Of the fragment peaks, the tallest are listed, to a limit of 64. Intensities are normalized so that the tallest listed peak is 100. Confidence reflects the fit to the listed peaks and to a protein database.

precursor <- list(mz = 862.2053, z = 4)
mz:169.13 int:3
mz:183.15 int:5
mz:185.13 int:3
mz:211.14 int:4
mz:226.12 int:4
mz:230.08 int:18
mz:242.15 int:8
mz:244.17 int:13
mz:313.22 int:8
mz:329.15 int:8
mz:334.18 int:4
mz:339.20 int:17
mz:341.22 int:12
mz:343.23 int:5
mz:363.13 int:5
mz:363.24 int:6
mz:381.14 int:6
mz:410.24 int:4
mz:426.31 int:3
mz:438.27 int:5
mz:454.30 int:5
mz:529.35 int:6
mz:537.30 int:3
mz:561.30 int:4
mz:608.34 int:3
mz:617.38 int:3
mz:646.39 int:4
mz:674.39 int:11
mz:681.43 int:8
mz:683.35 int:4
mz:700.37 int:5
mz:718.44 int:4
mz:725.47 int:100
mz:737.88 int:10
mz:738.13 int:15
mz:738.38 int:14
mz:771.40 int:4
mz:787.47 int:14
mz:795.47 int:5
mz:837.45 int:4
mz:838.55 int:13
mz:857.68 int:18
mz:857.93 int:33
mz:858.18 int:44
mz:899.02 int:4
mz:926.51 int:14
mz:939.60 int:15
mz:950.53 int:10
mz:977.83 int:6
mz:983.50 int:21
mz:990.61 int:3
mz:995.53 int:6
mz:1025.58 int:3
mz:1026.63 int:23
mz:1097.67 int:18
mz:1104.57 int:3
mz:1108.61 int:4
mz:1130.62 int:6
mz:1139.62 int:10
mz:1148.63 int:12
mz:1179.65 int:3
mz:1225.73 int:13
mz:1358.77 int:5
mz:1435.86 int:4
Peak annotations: 857.93 b15-18^2, 230.08 b2, 339.20 int PQI, 926.51 y8, 244.17 y2, 341.22 y6^2, 1139.62 y10, 329.15 b3, 681.43 y6, 343.23 y3, 438.27 int PQIV, 795.47 y7, 1025.58 y9, 617.38 int PLHGLV
What it could be:
  DNVFNYYIPLHGLVSYGALAVNVMNPQIVPK (fairly confident)
PTMs: none
Protein's organism: Drosophila melanogaster
Neutral mass: 3444.792 Da
Order not shown by the fragments: D1-N2, F4-V21, P26-I28, P30-K31
Apparently also in the isolation window: AIGVLGYIYPTPIQASTIPVALLGR, charge 3, m/z 861.83; its peaks: 185.13 b2, 242.15 b3, 454.30 b5, 529.35 y5, 674.39 b7, 725.47 y7, 787.47 b8, 838.55 y8, 939.60 y9, 950.53 b9, 1026.63 y10, 1097.67 y11, 1148.63 b11, 1225.73 y12, 1358.77 b13, 1435.86 y14

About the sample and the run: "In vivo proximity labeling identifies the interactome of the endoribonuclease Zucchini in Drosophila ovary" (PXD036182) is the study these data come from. Source organism: Drosophila melanogaster. Sample details: material: ovary; genotype: transgenic Zucchini-TurboID; treatment: bait: Zucchini-TurboID; extract: streptavidin-enriched biotinylated peptides. Enzymatic digestion was performed using trypsin. Peptides were fragmented with HCD and the spectra were recorded on Orbitrap Eclipse.